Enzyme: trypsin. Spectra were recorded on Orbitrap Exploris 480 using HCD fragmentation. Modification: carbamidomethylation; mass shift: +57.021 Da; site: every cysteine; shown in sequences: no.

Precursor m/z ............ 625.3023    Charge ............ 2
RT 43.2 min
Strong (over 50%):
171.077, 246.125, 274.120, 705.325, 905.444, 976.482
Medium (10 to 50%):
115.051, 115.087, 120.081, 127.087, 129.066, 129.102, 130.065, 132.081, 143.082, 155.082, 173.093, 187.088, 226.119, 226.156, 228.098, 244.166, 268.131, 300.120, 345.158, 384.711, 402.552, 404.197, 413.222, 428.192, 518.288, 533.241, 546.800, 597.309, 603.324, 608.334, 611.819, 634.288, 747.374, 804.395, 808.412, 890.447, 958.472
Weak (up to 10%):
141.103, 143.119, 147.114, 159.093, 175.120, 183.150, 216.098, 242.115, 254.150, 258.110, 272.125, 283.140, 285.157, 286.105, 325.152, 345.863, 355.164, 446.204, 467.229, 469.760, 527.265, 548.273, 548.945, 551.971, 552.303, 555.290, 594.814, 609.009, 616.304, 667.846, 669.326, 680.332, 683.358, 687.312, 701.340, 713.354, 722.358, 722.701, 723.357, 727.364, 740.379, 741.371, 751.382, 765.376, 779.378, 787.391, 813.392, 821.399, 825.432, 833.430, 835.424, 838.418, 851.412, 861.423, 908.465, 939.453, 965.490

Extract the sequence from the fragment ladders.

With m/z 625.3023 and charge 2+, the precursor has a neutral mass of 1248.590 Da.

Start at 19.018 (water plus a proton) and follow the y series from the C-terminus:
y1 147.114: +128.096 = K
y2 244.166: +97.052 = P
y3 404.197: +160.031 = C(+57.02)
y4 533.241: +129.044 = E
y5 634.288: +101.047 = T
y6 705.325: +71.037 = A
y7 804.395: +99.070 = V
y8 905.444: +101.049 = T
y9 976.482: +71.038 = A
Remaining mass between the last y ion and MH+: 273.12 = a gap that could be C(+57.02) + L/I, or S + W

The b series is read from the N-terminus and starts from a proton (1.007):
b2 274.120: +273.113 = a gap that could be C(+57.02) + L/I, or S + W
b3 345.158: +71.038 = A
b4 446.204: +101.046 = T

The steps fix [273.113 Da]ATVATECPK, where a mass stands for residues that they leave open.

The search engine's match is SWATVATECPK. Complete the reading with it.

273.113 = SW (calculated 273.111)
The peptide's calculated mass is 1248.581 Da.

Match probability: 99%
Assignments: 147.114 is y1, 244.166 is y2, 404.197 is y3, 533.241 is y4, 634.288 is y5, 705.325 is y6, 804.395 is y7, 905.444 is y8, 976.482 is y9, 274.120 is b2, 345.158 is b3, 446.204 is b4, 129.102 is y1-H2O, 226.156 is y2-H2O, 687.312 is y6-H2O, 958.472 is y9-H2O, 428.192 is b4-H2O, 527.265 is b5-H2O, 246.125 is a2, 155.082 is internal AT-H2O, 173.093 is internal AT, 159.093 is immonium W